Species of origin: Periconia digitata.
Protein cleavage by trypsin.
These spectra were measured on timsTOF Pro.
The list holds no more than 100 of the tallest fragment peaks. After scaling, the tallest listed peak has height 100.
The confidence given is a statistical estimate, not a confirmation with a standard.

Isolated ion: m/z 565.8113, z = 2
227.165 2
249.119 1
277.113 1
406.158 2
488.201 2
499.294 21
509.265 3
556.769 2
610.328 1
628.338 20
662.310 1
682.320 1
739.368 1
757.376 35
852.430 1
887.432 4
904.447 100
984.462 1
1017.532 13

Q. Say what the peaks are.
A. 406.158: int. FEE, 499.294: y4, 509.265: y8++, 610.328: y5-H2O, 628.338: y5, 739.368: y6-H2O, 757.376: y6, 887.432: y7-NH3, 904.447: y7, 1017.532: y8

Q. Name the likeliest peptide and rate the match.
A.
1. ILFEEPNIR, confident